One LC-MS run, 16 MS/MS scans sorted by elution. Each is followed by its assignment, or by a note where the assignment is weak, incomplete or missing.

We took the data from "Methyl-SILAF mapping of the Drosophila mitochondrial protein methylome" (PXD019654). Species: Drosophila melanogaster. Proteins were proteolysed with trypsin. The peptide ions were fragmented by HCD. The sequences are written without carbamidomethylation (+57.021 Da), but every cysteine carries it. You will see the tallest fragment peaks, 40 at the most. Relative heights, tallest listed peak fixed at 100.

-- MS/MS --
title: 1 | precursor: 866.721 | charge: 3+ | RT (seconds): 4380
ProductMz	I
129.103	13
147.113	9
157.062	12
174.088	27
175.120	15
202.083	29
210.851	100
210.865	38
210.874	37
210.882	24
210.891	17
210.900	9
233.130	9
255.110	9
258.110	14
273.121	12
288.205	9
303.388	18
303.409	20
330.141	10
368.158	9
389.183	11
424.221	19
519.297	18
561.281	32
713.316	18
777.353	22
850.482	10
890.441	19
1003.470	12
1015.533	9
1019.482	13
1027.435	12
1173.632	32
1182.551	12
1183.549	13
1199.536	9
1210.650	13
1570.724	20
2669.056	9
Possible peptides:
1) NSAGMDEHGKPYQYEITDHGYGK via the M+1 peak, 99%
Formula: C112H161N31O39S
Theoretical neutral mass: 2596.1289 Da
Intensity explained: 38%
Order not fixed by the main ion series: N1-S2, M5-K10, P11-Q13, T17-D18, G20-G22
Annotation: 129.103 y1-H2O, 147.113 y1, 174.088 a2, 202.083 b2, 255.110 b3-H2O, 273.121 b3, 330.141 b4, 389.183 y7 2+, 424.221 y4, 561.281 y5, 777.353 y7, 890.441 y8, 1019.482 y9, 1027.435 b10, 1182.551 y10, 1183.549 y10 isotope, 1570.724 y13

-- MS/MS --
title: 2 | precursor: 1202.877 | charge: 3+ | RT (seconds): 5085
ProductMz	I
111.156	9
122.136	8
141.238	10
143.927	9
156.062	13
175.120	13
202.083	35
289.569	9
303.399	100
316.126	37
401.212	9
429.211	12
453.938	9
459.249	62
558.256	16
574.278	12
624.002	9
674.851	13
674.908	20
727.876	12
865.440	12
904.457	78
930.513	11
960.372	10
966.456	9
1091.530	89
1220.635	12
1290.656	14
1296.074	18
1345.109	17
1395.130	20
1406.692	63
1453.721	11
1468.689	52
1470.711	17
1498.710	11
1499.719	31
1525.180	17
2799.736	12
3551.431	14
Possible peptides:
1) SNNLECVTVCHMHTEGPGEYAKPEYKDHFR via the M+1 peak, 90%
Formula: C154H229N45O50S3
Theoretical neutral mass: 3604.5922 Da
Intensity explained: 36%
From protein: GM14349p (anon-WO0153538.36, Q9VAC1)
Order not fixed by the main ion series: S1-N2, C6-V7, T8-E19, A21-K22, P23-E24, Y25-K26, H28-F29
Annotation: 175.120 y1, 202.083 b2, 316.126 b3, 429.211 b4, 459.249 y3, 558.256 b5, 574.278 y4, 865.440 y6, 1091.530 y8, 1290.656 y10, 1395.130 y23 2+, 1453.721 y11

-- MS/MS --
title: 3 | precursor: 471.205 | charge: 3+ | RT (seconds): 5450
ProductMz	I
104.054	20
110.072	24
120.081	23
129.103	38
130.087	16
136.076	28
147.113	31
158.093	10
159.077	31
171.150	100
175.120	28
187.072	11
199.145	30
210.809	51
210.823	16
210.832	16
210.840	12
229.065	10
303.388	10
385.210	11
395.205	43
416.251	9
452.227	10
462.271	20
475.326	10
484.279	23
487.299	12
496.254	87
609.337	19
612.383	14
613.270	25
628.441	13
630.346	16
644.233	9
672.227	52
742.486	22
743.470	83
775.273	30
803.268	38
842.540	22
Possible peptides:
1) DAGNYEMITGYR, carrying a sodium ion in place of a proton (+21.982 Da) at an undetermined site, 90%
From protein: Glutamate dehydrogenase, mitochondrial (Gdh, P54385)
Annotation: 104.054 immonium M, 136.076 immonium Y, 158.093 y1-NH3, 159.077 a2, 175.120 y1, 187.072 b2, 395.205 y3, 496.254 y4, 609.337 y5, 613.270 y10 2+, 644.233 a6, 672.227 b6, 775.273 a7, 803.268 b7

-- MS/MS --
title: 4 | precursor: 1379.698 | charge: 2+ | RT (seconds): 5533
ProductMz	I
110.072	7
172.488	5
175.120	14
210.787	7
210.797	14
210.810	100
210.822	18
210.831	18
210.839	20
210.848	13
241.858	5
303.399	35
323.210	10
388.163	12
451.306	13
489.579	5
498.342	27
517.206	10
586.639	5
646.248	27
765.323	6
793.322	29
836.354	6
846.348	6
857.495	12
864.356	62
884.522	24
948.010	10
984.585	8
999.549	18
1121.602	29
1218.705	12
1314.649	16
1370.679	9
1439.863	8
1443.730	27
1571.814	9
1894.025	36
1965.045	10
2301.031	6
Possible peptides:
1) SYHEEFAPPKKPMTDDVTGEPLIR via the M+1 peak, 90%
Formula: C123H189N31O39S
Theoretical neutral mass: 2756.3480 Da
Intensity explained: 52%
From protein: Adenylate kinase 2 (Ak2, Q9U915)
Order not fixed by the main ion series: S1-H3, P8-K10, P12-D15, V17-E20, P21-I23
Annotation: 110.072 immonium H, 175.120 y1, 323.210 internal PPK, 388.163 b3, 451.306 internal PPKK, 498.342 y4, 517.206 b4, 646.248 b5, 765.323 a6, 793.322 b6, 846.348 b7-H2O, 864.356 b7, 884.522 y8, 999.549 y9, 1314.649 b11, 1370.679 prec-NH3 2+, 1443.730 y13, 1571.814 y14, 1894.025 y17, 1965.045 y18

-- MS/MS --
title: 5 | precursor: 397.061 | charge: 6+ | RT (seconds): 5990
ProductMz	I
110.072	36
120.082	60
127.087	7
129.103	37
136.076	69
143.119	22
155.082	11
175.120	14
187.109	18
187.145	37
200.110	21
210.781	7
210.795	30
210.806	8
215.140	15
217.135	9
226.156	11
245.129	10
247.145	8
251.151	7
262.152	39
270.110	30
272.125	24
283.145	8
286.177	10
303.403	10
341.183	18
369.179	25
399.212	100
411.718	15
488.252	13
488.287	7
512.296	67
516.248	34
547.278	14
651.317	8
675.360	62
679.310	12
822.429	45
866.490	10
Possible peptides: unassigned

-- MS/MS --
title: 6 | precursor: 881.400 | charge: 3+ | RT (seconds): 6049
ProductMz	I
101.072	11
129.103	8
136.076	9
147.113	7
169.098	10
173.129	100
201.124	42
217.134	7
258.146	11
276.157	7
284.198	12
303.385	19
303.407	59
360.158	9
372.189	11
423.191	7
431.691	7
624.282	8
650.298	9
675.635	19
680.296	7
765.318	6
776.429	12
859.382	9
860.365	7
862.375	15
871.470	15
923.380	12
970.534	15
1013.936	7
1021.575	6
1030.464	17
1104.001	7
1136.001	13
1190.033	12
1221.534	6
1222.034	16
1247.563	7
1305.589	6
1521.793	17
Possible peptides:
1) TVGNPFDLNTEQGPQVNEEQM(ox)EK with a sodium ion in place of a proton (+21.982 Da); the site is not settled, 40%
Annotation: 101.072 immonium Q, 129.103 y1-H2O, 147.113 y1, 173.129 a2, 201.124 b2, 258.146 b3, 276.157 y2, 372.189 b4, 423.191 y3, 624.282 y10 2+, 680.296 y5, 859.382 y7-CH4SO, 923.380 y7, 1013.936 y17 2+, 1104.001 y19-CH4SO 2+, 1136.001 y19 2+, 1221.534 y21 2+, 1222.034 y21 2+ isotope, 1247.563 y10

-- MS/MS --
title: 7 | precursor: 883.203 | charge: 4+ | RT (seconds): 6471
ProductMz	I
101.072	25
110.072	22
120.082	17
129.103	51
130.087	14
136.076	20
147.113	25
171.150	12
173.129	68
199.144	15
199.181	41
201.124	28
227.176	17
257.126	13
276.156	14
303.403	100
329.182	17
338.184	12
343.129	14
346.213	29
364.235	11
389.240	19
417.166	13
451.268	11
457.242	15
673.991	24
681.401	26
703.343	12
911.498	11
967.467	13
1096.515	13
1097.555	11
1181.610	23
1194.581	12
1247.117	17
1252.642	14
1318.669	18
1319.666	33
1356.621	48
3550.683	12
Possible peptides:
1) SIQQQSLHIPVLGHAEGVCHVYIDRDADLEK via the M+2 peak, 60%
Annotation: 101.072 immonium Q, 110.072 immonium H, 129.103 y1-H2O, 130.087 y1-NH3, 136.076 immonium Y, 147.113 y1, 173.129 a2, 201.124 b2, 276.156 y2, 329.182 b3, 338.184 internal SLH, 364.235 internal LHI, 389.240 y3, 451.268 internal SLHI, 457.242 b4, 1247.117 y22 2+, 1318.669 y11-H2O, 1319.666 y11-H2O isotope

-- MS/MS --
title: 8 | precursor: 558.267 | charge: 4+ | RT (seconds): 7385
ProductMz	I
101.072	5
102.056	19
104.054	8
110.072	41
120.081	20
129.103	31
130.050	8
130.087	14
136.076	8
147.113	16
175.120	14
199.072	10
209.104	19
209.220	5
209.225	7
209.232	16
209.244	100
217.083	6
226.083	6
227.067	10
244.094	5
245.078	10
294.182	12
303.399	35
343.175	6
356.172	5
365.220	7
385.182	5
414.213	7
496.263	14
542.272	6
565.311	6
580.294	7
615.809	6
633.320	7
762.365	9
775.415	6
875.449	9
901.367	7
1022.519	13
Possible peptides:
1) (fo)-SENEKNNGVAHFLEHMAFK, 80%
Annotation: 102.056 immonium E, 104.054 immonium M, 110.072 immonium H, 120.081 immonium F, 129.103 y1-H2O, 130.087 y1-NH3, 147.113 y1, 217.083 a2, 227.067 b2-H2O, 245.078 b2, 294.182 y2, 356.172 internal AHF, 365.220 y3, 385.182 internal NNGV, 414.213 internal KNNG, 496.263 y4, 580.294 y9 2+, 615.809 y10 2+, 633.320 y5, 762.365 y6, 875.449 y7, 901.367 b8, 1022.519 y8

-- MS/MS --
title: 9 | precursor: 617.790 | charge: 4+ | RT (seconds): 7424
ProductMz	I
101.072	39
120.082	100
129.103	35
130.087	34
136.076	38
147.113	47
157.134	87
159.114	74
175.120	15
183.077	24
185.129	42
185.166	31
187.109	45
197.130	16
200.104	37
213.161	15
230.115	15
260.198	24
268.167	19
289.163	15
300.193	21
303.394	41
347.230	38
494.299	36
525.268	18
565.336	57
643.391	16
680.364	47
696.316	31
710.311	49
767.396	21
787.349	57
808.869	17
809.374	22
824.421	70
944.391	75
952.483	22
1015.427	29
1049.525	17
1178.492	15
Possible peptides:
1) LAQEYAGSFALTEPGAGSDAFSLK plus a calcium ion in place of two protons (+37.947 Da), site not determined, 40%
Annotation: 101.072 immonium Q, 120.082 immonium F, 129.103 y1-H2O, 130.087 y1-NH3, 136.076 immonium Y, 147.113 y1, 157.134 a2, 185.129 b2, 200.104 internal AQ, 260.198 y2, 347.230 y3, 494.299 y4, 525.268 y11 2+, 565.336 y5, 680.364 y6, 767.396 y7, 824.421 y8, 952.483 y10, 1049.525 y11

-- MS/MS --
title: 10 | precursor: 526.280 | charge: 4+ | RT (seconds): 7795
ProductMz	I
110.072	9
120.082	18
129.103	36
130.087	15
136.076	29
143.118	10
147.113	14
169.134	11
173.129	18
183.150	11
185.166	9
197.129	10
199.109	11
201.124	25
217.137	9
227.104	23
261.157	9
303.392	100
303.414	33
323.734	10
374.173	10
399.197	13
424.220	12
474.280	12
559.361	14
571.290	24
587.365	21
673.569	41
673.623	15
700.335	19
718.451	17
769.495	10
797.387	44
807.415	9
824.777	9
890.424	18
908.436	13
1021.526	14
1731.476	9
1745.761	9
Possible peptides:
1) SLDKEYATIIGIPEFYNK via the M+1 peak, 99%
Formula: C98H149N21O30
Theoretical neutral mass: 2100.0779 Da
Intensity explained: 44%
Order not fixed by the main ion series: S1-L2, D3-T8, I10-I12
Annotation: 120.082 immonium F, 129.103 y1-H2O, 130.087 y1-NH3, 136.076 immonium Y, 147.113 y1, 173.129 a2, 201.124 b2, 261.157 y2, 374.173 internal PEF, 399.197 y6 2+, 424.220 y3, 571.290 y4, 700.335 y5, 797.387 y6, 890.424 b8-H2O, 908.436 b8, 1021.526 b9

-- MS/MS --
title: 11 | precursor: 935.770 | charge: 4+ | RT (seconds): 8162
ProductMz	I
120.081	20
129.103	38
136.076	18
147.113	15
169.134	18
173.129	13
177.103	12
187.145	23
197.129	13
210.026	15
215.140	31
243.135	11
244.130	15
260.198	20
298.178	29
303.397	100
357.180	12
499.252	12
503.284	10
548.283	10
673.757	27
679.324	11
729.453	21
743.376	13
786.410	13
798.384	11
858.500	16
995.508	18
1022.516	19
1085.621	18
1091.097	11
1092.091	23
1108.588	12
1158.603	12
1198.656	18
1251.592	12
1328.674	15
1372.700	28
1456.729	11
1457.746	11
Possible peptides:
1) LTTVEVNDKTGIATLTM(ox)NRPPVNGLNLELLQDLK via the M+3 peak, 80%
2) LTTVEVNDKTGIATLTM(ox)NRPPVN(deam)GLNLELLQDLK via the M+2 peak, 5%
The 1 Da shift has two readings: isotope or deamidation.
From protein: Enoyl-CoA delta isomerase 1, mitochondrial (Dmel\CG4598, Q9VL68)
Annotation (best match): 129.103 y1-H2O, 147.113 y1, 187.145 a2, 197.129 b2-H2O, 215.140 b2, 260.198 y2, 298.178 b3-H2O, 357.180 internal NLE, 503.284 y4, 729.453 y6, 858.500 y7, 1085.621 y9, 1091.097 y19 2+, 1158.603 b11

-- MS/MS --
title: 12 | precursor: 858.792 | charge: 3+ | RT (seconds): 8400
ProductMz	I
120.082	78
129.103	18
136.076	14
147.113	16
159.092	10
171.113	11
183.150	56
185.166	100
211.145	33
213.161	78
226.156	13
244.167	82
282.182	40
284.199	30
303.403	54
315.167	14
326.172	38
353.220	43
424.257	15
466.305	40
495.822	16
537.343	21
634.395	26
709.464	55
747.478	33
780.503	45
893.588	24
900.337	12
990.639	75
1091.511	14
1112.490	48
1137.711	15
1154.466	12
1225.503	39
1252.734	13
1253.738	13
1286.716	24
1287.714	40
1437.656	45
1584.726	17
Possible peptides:
1) IVAFQDAETDPIDFPIAPALAIPK and a sodium ion in place of a proton (+21.982 Da), position not fixed by the fragments, 40%
Annotation: 120.082 immonium F, 129.103 y1-H2O, 147.113 y1, 171.113 internal VA, 183.150 internal PI-CO, 185.166 a2, 211.145 internal PI, 213.161 b2, 226.156 y2-H2O, 244.167 y2, 282.182 internal PIA, 284.199 b3, 326.172 internal DPI, 353.220 internal IAPA, 466.305 internal PALAI, 495.822 y10 2+, 709.464 y7, 780.503 y8, 893.588 y9, 990.639 y10, 1112.490 b10, 1137.711 y11, 1252.734 y12, 1253.738 y12 isotope, 1437.656 b13, 1584.726 b14

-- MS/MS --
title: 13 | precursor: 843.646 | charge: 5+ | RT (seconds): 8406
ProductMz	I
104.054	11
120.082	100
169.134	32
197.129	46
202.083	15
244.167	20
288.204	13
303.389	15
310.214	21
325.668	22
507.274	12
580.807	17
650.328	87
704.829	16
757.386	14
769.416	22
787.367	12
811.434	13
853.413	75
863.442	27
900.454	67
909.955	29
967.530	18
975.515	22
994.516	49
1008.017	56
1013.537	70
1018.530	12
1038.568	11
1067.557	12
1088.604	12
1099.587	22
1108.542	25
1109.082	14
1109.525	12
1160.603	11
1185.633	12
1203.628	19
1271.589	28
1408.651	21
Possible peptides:
1) LPGISETAMIFAGVDVTREPIPVLPTVHYNMGGVPTNYR via the M+2 peak, 90%
Formula: C190H299N49O55S2
Theoretical neutral mass: 4211.1548 Da
Intensity explained: 75%
From protein: Succinate dehydrogenase [ubiquinone] flavoprotein subunit, mitochondrial (SdhA, Q94523)
Order not fixed by the main ion series: L1-A8, A12-G13, V14-E19, P20-I21, P22-V23, P25-V27, Y29-M31, G32-V34, P35-R39
Annotation: 104.054 immonium M, 120.082 immonium F, 169.134 internal PV-CO, 197.129 internal PV, 310.214 internal IPV, 325.668 y5 2+, 650.328 y5, 704.829 y12 2+, 769.416 b8, 853.413 y15 2+, 863.442 y8, 900.454 b9, 909.955 y16 2+, 975.515 y26 3+, 994.516 b19 2+, 1008.017 y18 2+, 1013.537 b10, 1099.587 b21 2+, 1160.603 b11, 1271.589 y11, 1408.651 y12

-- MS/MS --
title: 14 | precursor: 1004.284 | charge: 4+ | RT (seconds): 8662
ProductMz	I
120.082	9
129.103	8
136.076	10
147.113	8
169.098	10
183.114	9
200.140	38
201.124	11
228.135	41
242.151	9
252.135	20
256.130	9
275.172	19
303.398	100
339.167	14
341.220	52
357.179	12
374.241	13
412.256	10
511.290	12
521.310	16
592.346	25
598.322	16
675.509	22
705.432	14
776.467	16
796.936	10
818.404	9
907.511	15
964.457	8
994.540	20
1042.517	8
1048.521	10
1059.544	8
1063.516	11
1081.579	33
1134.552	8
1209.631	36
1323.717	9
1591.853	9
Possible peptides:
1) NLLAADLYNAVAADHLNENVVISPATIQSSMALAFVGAK via the M+2 peak, 80%
Annotation: 120.082 immonium F, 129.103 y1-H2O, 136.076 immonium Y, 147.113 y1, 169.098 internal PA, 200.140 a2, 201.124 y2-NH3, 228.135 b2, 242.151 internal IQ, 256.130 internal SPA, 275.172 y3, 339.167 internal LNE-H2O, 341.220 b3, 357.179 internal LNE, 374.241 y4, 412.256 b4, 511.290 internal PATIQ, 521.310 y5, 592.346 y6, 598.322 b6, 705.432 y7, 776.467 y8, 907.511 y9, 994.540 y10, 1042.517 b10-NH3, 1059.544 b10, 1081.579 y11, 1209.631 y12, 1591.853 y16

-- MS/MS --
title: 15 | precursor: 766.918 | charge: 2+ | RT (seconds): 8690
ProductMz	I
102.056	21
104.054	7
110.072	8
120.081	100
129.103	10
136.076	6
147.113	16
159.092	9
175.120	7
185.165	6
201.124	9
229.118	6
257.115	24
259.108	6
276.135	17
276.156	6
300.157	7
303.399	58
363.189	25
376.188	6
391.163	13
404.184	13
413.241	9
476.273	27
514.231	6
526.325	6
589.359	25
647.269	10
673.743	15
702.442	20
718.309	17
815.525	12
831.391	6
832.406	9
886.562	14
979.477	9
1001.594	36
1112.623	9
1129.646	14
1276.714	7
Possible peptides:
1) (fo)-VEFQDALLLLSEK, 90%
Formula: C70H113N15O23
Theoretical neutral mass: 1531.8134 Da
Intensity explained: 77%
From protein: Heat shock protein 60A (Hsp60A, O02649)
Order not fixed by the main ion series: V1-E2
Annotation: 102.056 immonium E, 120.081 immonium F, 129.103 y1-H2O, 147.113 y1, 201.124 internal LS, 229.118 a2, 257.115 b2, 276.135 internal FQ, 276.156 y2, 300.157 internal DAL, 363.189 y3, 376.188 a3, 391.163 internal FQD, 404.184 b3, 413.241 internal DALL, 476.273 y4, 514.231 b4-H2O, 589.359 y5, 647.269 b5, 702.442 y6, 718.309 b6, 815.525 y7, 831.391 b7, 886.562 y8, 1001.594 y9, 1112.623 y10-NH3, 1129.646 y10, 1276.714 y11

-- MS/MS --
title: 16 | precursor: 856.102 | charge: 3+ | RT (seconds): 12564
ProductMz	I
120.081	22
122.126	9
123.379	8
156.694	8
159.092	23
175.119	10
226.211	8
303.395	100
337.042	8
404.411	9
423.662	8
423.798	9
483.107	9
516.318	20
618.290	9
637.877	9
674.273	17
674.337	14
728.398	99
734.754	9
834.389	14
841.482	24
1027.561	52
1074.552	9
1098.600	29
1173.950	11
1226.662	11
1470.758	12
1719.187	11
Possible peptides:
1) CM(ox)ALSTAVFVGDAQAWIPDLVER via the M+1 peak, 90%
Formula: C113H177N29O35S2
Theoretical neutral mass: 2564.2403 Da
Intensity explained: 50%
Order not fixed by the main ion series: C1-A13, P18-D19, L20-E22
Annotation: 120.081 immonium F, 159.092 immonium W, 175.119 y1, 516.318 y4, 728.398 y6, 841.482 y7, 1027.561 y8, 1098.600 y9, 1226.662 y10